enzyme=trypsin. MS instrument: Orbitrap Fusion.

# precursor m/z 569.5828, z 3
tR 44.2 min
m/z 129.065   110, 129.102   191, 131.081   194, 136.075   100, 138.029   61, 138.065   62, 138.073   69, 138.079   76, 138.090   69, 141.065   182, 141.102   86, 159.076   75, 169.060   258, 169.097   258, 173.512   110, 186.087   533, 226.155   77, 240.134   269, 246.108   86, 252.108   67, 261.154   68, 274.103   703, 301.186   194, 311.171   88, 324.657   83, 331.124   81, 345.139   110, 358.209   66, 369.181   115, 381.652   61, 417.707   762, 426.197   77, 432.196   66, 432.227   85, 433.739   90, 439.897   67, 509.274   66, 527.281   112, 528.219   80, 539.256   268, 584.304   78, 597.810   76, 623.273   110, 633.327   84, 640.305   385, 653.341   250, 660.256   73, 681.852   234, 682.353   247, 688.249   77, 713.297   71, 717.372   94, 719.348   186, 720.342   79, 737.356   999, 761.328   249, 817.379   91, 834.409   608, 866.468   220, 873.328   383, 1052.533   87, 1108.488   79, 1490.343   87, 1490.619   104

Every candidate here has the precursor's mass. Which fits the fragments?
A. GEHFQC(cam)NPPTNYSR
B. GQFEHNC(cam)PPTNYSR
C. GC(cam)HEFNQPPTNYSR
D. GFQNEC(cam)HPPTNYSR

B - GQFEHNC(cam)PPTNYSR. Matched b and y ions by option: 8 for A, 12 for B, 7 for C and 7 for D.

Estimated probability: 99%
Annotated peaks: Y immonium at 136.08, b2-NH3 at 169.06, b2 at 186.09, int HN at 252.11, y6^2+ at 369.18, y7^2+ at 417.71, int FEHN at 528.22, y4 at 539.26, y10^2+ at 623.27, y5 at 640.31, b6 at 713.30, y6-H2O at 719.35, y6 at 737.36, y12^2+ at 761.33, y7-NH3 at 817.38, y7 at 834.41, b7 at 873.33, y9 at 1108.49